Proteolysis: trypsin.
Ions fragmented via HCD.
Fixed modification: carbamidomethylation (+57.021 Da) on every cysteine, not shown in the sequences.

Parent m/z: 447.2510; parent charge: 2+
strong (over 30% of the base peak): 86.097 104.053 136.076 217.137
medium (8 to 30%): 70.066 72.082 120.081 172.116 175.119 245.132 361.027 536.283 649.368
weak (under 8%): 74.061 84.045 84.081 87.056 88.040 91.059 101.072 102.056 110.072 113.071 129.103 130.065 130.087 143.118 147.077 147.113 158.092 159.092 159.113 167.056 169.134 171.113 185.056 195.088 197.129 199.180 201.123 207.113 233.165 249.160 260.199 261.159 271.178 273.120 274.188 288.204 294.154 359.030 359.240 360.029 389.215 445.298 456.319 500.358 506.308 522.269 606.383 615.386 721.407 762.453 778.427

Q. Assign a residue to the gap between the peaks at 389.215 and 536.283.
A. Delta = 147.068; match: phenylalanine (F) (residue mass 147.068).

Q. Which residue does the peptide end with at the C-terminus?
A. R (arginine).

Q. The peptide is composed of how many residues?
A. Residue count: 7.

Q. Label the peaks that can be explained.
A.
86.097  Imm-L/I
217.137  a2+
104.053  Imm-M
120.081  Imm-F
175.119  y1+
649.368  y5+
536.283  y4+
72.082  Imm-V
245.132  b2+
389.215  y3+
762.453  y6+
233.165  int. IF-CO
158.092  y1-NH3+
261.159  int. IF
88.040  Imm-D
273.120  y2-NH3+

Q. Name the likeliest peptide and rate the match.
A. MLIFVDR, high

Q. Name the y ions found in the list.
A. y1, y3, y4, y5 and y6.